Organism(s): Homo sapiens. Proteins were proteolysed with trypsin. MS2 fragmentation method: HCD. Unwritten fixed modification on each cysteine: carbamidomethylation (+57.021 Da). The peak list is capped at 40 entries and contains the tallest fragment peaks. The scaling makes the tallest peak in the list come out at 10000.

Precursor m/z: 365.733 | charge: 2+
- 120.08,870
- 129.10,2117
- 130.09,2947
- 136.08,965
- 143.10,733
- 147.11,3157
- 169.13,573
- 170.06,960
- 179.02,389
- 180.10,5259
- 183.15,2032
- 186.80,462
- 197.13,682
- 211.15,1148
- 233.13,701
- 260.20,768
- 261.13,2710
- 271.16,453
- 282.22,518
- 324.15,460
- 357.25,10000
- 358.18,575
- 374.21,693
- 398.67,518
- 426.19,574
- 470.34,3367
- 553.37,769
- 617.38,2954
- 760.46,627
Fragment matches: 147.11 (y1+); 260.20 (y2+); 357.25 (y3+); 470.34 (y4+); 617.38 (y5+); 261.13 (b2+); 374.21 (b3+); 129.10 (y1-H2O+); 130.09 (y1-NH3+); 553.37 (y5-CH4SO+); 197.13 (b2-CH4SO+); 233.13 (a2+); 183.15 (IP-CO internal); 211.15 (IP internal); 358.18 (M(+15.99)IP internal)
Call: IM(+15.99)IPLK
Est. probability: 99%
Mods: oxidation on M2
Chemical formula: C34H63N7O8S
Calculated monoisotopic mass: 729.4459 Da
Residues whose order the peaks leave open: none